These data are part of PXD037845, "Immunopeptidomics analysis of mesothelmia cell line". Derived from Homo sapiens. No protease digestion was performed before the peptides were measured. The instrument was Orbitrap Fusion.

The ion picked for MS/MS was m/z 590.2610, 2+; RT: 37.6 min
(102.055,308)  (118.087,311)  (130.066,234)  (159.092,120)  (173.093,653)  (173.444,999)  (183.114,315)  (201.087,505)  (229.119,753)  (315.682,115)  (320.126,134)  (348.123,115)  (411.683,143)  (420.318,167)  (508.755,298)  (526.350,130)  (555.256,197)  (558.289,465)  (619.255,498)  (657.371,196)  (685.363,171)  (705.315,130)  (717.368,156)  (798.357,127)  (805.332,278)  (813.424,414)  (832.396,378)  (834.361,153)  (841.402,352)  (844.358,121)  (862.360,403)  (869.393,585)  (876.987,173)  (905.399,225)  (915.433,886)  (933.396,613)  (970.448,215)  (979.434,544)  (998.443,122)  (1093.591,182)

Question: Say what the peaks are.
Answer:
- imm. E, 102.055
- y1, 118.087
- imm. W, 159.092
- a2, 173.093
- b2, 201.087
- y2-H2O, 229.119
- a3, 320.126
- b3, 348.123
- b5-CH4SO, 555.256
- b5, 619.255
- y5, 717.368
- b6, 805.332
- y6, 832.396
- b7-CH4SO, 869.393
- a7, 905.399
- y7-CH4SO, 915.433
- b7, 933.396
- y7, 979.434

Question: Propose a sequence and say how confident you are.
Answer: AEM[Oxidation]DRWQEV
Posterior probability: 0.99

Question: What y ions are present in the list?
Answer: y1, y5, y6 and y7.